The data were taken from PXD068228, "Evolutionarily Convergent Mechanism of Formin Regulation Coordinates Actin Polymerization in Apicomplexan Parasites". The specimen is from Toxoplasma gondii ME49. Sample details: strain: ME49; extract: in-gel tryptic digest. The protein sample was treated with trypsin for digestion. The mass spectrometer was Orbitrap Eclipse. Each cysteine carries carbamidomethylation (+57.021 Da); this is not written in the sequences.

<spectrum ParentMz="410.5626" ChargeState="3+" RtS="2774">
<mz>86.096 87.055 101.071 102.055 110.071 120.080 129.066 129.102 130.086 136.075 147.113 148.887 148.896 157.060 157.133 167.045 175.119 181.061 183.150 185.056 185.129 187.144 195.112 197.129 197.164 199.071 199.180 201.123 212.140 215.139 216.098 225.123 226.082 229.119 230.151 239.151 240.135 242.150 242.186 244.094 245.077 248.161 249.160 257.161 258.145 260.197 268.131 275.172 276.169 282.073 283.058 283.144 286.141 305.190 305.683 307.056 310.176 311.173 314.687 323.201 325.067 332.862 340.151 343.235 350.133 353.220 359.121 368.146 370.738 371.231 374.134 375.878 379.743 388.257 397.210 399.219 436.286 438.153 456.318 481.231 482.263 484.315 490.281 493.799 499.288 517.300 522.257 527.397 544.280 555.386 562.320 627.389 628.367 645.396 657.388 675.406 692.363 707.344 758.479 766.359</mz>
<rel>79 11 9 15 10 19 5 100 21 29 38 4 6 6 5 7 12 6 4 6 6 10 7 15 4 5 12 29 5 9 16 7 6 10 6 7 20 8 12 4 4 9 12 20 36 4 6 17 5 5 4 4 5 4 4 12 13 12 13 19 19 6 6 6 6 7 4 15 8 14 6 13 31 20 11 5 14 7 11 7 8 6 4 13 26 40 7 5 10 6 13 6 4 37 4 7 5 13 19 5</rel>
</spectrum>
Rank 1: NEDLLKEIQK
Est. probability: 0.99
Mods: none | Chemical formula: C53H92N14O19 | Calculated monoisotopic mass: 1228.6663 Da | Cleavages seen: 8 of 9 | Taxon: Toxoplasma gondii | Precursor neutral mass: 1228.666 Da | Residues whose order the peaks leave open: N1-E2
Annotation: 147.113 [y1], 275.172 [y2], 388.257 [y3], 517.300 [y4], 645.396 [y5], 323.201 [y5++], 758.479 [y6], 379.743 [y6++], 436.286 [y7++], 493.799 [y8++], 244.094 [b2], 359.121 [b3], 129.102 [y1-H2O], 130.086 [y1-NH3], 257.161 [y2-H2O], 258.145 [y2-NH3], 371.231 [y3-NH3], 499.288 [y4-H2O], 627.389 [y5-H2O], 628.367 [y5-NH3], 314.687 [y5-NH3++], 370.738 [y6-H2O++], 226.082 [b2-H2O], 87.055 [a1], 216.098 [a2], 484.315 [internal-LLKE], 86.096 [imm. L/I], 101.071 [imm. Q], 102.055 [imm. E]